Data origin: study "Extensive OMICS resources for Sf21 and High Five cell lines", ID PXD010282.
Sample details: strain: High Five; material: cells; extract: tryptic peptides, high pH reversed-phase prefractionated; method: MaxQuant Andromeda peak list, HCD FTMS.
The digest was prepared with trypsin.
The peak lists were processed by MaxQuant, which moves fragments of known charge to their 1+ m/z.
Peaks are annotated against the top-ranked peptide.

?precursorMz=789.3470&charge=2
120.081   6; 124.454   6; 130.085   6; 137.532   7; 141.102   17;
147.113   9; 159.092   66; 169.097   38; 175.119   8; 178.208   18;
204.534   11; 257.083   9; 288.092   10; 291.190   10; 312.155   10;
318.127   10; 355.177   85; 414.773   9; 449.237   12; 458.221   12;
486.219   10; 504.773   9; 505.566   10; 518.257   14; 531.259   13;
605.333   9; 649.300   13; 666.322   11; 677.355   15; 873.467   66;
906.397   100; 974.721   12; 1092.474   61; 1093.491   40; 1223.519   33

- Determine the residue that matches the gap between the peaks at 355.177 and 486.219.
  The interval measures 131.042 and matches methionine (M), residue mass 131.040.

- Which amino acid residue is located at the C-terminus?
  That is lysine (K).

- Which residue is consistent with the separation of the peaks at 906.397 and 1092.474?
  Observed difference: 186.077. Matching residue: tryptophan (W). Residue mass: 186.079.

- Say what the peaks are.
  147.113,y_1
518.257,y_5
649.300,y_6
906.397,y_9
1092.474,y_10
1223.519,y_11
169.097,b_2
355.177,b_3
486.219,b_4
130.085,y_1-NH3
141.102,a_2
458.221,a_4
318.127,internal WM
159.092,immonium W

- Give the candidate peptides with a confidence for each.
  PAWMWGAEMGANEK
Confidence: near certain